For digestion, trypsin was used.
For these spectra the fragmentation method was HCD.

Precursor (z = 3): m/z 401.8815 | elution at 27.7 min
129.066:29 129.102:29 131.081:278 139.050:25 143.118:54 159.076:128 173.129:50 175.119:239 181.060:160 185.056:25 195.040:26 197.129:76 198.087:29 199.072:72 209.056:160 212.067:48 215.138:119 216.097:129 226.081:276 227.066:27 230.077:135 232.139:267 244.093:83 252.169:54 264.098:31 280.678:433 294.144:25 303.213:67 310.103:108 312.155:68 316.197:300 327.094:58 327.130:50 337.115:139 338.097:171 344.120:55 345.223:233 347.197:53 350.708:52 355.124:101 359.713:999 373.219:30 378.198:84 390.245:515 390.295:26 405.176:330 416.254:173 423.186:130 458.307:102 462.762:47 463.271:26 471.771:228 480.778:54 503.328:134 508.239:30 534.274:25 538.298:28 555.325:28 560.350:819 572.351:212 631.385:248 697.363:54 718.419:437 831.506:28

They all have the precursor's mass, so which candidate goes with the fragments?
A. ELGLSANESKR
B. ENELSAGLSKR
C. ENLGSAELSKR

The answer is B. Matched b and y ions per candidate: 3 for A, 15 for B and 7 for C.

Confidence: near certain
Annotation: 129.066 is internal AG, 131.081 is internal SA-CO, 159.076 is internal SA, 175.119 is y1, 216.097 is a2, 226.081 is b2-H2O, 227.066 is b2-NH3, 244.093 is b2, 252.169 is y4++, 280.678 is y5++, 303.213 is y2, 316.197 is y6++, 350.708 is y7-H2O++, 355.124 is b3-H2O, 359.713 is y7++, 373.219 is y3-NH3, 390.245 is y3, 416.254 is y8++, 471.771 is y9-H2O++, 480.778 is y9++, 503.328 is y4, 560.350 is y5, 631.385 is y6, 718.419 is y7, 831.506 is y8